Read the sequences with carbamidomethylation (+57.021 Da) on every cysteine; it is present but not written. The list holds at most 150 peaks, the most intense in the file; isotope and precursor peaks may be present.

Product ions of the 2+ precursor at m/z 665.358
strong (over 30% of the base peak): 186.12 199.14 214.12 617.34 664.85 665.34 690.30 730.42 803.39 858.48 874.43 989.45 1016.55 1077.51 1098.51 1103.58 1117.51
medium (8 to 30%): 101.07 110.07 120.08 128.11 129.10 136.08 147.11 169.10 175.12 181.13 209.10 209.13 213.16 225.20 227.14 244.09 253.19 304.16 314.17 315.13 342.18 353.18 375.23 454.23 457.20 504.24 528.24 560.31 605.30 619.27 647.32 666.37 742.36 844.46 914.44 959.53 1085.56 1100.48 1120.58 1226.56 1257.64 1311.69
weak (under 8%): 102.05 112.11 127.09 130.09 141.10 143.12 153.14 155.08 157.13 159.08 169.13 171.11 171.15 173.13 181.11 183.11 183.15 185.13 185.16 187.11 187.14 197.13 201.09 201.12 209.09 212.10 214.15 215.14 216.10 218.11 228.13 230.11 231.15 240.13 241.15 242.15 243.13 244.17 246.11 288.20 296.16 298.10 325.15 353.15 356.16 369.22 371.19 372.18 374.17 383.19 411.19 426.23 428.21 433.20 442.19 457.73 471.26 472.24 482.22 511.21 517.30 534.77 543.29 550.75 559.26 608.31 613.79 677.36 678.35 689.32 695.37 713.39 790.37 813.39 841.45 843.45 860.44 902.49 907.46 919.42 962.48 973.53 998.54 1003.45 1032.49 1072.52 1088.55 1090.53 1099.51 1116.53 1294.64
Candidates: {"(+42.01)-ALSGTQLGGQSIR": 0.75}
Precursor neutral mass: 1328.701 Da
Assigned peaks:
* 175.12 = y1+
* 288.20 = y2+
* 375.23 = y3+
* 560.31 = y5+
* 617.34 = y6+
* 730.42 = y7+
* 858.48 = y8+
* 959.53 = y9+
* 1016.55 = y10+
* 1103.58 = y11+
* 227.14 = b2+
* 314.17 = b3+
* 371.19 = b4+
* 472.24 = b5+
* 713.39 = b7+
* 543.29 = y5-NH3+
* 841.45 = y8-NH3+
* 471.26 = y9-H2O++
* 998.54 = y10-H2O+
* 1085.56 = y11-H2O+
* 209.13 = b2-H2O+
* 296.16 = b3-H2O+
* 353.18 = b4-H2O+
* 454.23 = b5-H2O+
* 695.37 = b7-H2O+
* 199.14 = a2+
* 228.13 = int. LGG
* 246.11 = int. SGT
* 374.17 = int. SGTQ
* 101.07 = immonium Q

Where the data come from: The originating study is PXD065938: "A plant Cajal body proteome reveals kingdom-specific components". The sample analysed here came from Nicotiana benthamiana. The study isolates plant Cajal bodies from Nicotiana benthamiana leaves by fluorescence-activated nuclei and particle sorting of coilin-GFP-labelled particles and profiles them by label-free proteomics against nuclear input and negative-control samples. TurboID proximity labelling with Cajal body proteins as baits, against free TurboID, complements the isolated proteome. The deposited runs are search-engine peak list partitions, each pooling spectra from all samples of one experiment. Experimental condition: material: leaf nuclear fractions and isolated Cajal bodies; extract: fluorescence-activated sorted nuclei and particles, crosslink reversed; method: label-free, Orbitrap Exploris 480, top20 HCD; pooled peak list. Digestion enzyme: trypsin. Charge deconvolution was applied to those fragments whose charge was readable.